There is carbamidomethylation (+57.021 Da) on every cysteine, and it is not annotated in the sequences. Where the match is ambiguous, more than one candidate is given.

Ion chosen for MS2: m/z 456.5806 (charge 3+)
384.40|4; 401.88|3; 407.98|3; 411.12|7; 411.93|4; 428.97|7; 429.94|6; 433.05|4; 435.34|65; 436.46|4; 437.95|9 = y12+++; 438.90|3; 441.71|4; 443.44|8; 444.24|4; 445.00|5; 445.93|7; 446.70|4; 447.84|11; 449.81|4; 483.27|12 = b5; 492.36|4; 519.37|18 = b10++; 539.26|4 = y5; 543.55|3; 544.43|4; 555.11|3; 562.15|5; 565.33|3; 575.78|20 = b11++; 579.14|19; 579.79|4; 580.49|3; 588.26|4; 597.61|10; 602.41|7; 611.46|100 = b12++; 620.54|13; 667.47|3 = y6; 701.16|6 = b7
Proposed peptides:
  GGRPDM[Oxidation]AKAHLAK - very high
Elemental formula: C57H98N20O17S; Error: +4.4 ppm; Share of listed intensity explained: 42%; Source protein: Dienelactone hydrolase family protein (C8U37_1053, A0A2T5IMT1); Taxon: Trichococcus patagoniensis; Precursor neutral mass: 1366.720 Da

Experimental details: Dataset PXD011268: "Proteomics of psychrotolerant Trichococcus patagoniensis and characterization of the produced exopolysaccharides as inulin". Source organism: Trichococcus patagoniensis. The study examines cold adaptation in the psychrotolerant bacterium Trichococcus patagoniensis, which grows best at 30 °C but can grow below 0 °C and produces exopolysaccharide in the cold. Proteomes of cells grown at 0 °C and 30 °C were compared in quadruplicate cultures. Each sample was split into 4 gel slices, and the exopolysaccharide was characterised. Recorded for this sample: strain: DSM 18806T; material: cells; treatment: growth at 0 °C; extract: French press lysate, in-gel tryptic digest; fraction: gel slice d. The protease used was trypsin. Setup: LTQ Orbitrap, CID. Fragment masses are of low resolution, good to about 0.5 m/z.